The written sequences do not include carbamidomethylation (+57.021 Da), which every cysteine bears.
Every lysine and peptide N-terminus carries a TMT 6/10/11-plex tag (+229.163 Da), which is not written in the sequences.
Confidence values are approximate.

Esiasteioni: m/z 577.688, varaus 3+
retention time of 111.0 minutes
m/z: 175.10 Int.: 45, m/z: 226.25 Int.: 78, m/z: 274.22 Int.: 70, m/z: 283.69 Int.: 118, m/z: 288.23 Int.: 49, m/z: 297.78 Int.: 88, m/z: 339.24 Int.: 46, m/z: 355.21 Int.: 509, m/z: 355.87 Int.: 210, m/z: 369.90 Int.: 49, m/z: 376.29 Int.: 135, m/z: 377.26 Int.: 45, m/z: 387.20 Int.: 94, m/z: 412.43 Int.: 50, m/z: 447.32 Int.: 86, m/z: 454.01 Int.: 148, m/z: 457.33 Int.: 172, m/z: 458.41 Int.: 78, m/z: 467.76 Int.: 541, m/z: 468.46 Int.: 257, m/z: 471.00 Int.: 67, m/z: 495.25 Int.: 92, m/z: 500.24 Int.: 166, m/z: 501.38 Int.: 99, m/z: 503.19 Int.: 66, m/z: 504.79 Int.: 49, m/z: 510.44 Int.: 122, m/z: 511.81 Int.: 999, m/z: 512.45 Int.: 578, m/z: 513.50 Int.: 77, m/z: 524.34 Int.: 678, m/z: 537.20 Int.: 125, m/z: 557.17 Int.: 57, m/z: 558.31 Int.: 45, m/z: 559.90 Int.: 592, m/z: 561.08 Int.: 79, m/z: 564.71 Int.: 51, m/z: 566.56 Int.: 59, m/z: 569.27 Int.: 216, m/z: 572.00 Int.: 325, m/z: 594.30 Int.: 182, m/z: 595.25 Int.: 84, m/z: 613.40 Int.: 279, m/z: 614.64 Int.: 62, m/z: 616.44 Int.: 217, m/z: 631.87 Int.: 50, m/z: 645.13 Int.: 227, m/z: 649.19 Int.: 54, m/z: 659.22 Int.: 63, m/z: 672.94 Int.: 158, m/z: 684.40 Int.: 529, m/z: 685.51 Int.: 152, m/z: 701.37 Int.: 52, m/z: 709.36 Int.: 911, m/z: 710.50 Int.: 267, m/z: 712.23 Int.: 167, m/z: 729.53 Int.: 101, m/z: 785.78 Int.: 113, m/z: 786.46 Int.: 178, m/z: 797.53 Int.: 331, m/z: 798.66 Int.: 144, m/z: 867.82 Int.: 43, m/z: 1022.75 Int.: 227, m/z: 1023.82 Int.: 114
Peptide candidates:
* NLHDPQLALLLVR (confidence 99%)
Theoretical neutral mass: 1730.0406 Da
Share of listed intensity explained: 68%
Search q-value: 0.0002
Source protein: DmX protein 2 (PAPYR_9463, A0ABQ8UBZ1)
Protein positions: 1758-1770
Taxon: Paratrimastix pyriformis
Measured neutral mass: 1730.042 Da
Annotated peaks:
y_1 175.10
y_2 274.22
b_3^2+ 297.78
b_4^2+ 355.21
y_3 387.20
b_2 457.33
b_6^2+ 467.76
y_4 500.24
y_9^2+ 511.81
b_7^2+ 524.34
b_8^2+ 559.90
y_10^2+ 569.27
p-H2O^3+ 572.00
b_3 594.30
b_3 isotope 595.25
y_5 613.40
b_9^2+ 616.44
b_10^2+ 672.94
y_6 684.40
y_6 isotope 685.51
b_4 709.36
b_4 isotope 710.50
b_11^2+ 729.53
y_7 797.53
y_7 isotope 798.66
y_9 1022.75
y_9 isotope 1023.82

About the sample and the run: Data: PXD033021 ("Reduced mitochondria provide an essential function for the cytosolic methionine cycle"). The sample comes from Paratrimastix pyriformis. Experimental condition: material: cells; tmt channels: differential centrifugation subcellular fractions (LOPIT). For digestion, trypsin was used. The spectra come from Orbitrap Fusion, and fragmentation was by CID. Fragment tolerance: 0.5 m/z.